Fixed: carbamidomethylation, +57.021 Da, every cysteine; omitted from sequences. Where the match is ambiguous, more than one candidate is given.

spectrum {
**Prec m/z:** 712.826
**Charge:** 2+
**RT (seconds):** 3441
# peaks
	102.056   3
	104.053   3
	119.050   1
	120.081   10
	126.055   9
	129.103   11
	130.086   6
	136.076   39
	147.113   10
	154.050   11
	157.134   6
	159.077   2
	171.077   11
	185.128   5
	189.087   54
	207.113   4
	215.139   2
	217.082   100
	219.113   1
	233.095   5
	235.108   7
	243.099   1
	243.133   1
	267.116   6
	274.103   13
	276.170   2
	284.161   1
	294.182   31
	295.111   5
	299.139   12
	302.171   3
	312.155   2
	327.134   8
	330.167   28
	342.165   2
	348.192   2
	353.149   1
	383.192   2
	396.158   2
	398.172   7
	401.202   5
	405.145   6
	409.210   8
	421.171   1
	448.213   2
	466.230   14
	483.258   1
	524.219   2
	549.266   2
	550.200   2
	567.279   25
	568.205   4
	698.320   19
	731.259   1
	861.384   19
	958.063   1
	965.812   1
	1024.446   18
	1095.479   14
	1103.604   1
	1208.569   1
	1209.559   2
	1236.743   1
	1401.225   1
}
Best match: SELAYYMTGDFK (99%)
Modified residues: none | Formula: C65H93N13O21S | Source protein: Autotransporter domain-containing protein (HMPREF9195_01204, A0AA87NRW3) | Observed mass: 1423.637 Da
Peak annotations: E immonium at 102.06; M immonium at 104.05; F immonium at 120.08; y1-H2O+ at 129.10; y1-NH3+ at 130.09; Y immonium at 136.08; y1+ at 147.11; internal LA-CO at 157.13; internal TG at 159.08; internal LA at 185.13; a2+ at 189.09; internal AY-CO at 207.11; internal EL-CO at 215.14; b2+ at 217.08; internal MT at 233.10; internal AY at 235.11; internal EL at 243.13; internal YM-CO at 267.12; internal TGD at 274.10; y2-H2O+ at 276.17; y2+ at 294.18; internal YM at 295.11; internal YY-CO at 299.14; a3+ at 302.17; b3-H2O+ at 312.16; internal YY at 327.13; b3+ at 330.17; internal LAY at 348.19; b4-H2O+ at 383.19; internal YMT at 396.16; internal AYY at 398.17; b4+ at 401.20; internal MTGD at 405.15; y3+ at 409.21; internal TGDF at 421.17; y4+ at 466.23; y5-H2O+ at 549.27; y5+ at 567.28; y6+ at 698.32; y7+ at 861.38; y8+ at 1024.45; y9+ at 1095.48; y10+ at 1208.57

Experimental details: Conditions of this sample: material: cell pellet. Peptides were produced with trypsin as the protease. Note that the instrument was Q Exactive.